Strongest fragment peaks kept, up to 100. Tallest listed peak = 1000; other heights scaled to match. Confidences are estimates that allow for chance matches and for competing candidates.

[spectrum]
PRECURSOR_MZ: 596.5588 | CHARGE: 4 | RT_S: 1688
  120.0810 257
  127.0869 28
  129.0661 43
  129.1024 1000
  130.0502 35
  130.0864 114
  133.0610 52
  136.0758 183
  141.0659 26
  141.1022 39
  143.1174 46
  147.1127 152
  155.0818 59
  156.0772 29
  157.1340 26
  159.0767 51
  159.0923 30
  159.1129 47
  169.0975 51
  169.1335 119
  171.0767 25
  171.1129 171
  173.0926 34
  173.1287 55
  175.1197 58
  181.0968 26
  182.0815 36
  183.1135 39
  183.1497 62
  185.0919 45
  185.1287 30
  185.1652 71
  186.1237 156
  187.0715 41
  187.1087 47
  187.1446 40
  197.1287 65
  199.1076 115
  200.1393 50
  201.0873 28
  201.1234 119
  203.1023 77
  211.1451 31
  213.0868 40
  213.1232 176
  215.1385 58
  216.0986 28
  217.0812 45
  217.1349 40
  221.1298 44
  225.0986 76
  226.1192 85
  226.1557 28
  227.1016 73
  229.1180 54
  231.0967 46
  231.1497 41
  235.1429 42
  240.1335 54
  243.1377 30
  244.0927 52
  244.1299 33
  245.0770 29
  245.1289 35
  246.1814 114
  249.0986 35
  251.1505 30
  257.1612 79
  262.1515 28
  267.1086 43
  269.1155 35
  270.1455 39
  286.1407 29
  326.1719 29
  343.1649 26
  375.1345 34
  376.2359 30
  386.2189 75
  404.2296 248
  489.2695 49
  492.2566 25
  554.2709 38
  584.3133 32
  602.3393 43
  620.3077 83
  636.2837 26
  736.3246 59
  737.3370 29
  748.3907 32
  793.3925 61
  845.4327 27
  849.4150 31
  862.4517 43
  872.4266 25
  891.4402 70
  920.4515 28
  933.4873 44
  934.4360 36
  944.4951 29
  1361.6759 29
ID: AGKFPTPVSHAEDLANKMNEVK
Conf.: 0.99
Not ruled out: none close
Molecular formula: C104H167N29O33S | Monoisotopic mass: 2382.2002 Da | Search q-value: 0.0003 | Protein: Ribosomal protein (AA0117_g52, A0A177DT34) | Precursor neutral mass: 2382.206 Da | Stretches of unproven order: A1-G2, P5-T6, P7-V8, S9-H10, A11-L14, N19-E20
Annotation: 120.0810 [b3-H2O++], 129.0661 [b2], 129.1024 [y1-H2O], 130.0864 [y1-NH3], 147.1127 [y1], 240.1335 [b3-NH3], 246.1814 [y2], 257.1612 [b3], 343.1649 [NEV internal], 375.1345 [MNE internal], 376.2359 [a4], 386.2189 [b4-H2O], 404.2296 [b4], 489.2695 [y4], 492.2566 [PVSHA internal], 584.3133 [b6-H2O], 602.3393 [b6], 620.3077 [y5], 748.3907 [y6], 793.3925 [y14++], 845.4327 [y7-NH3], 862.4517 [y7], 891.4402 [y16++], 933.4873 [y8], 1361.6759 [y12]

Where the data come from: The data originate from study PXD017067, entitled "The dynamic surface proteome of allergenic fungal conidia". Sample conditions: organism: Alternaria alternata; material: resting conidia. Peptides were generated by digestion with trypsin. Measured on Q Exactive.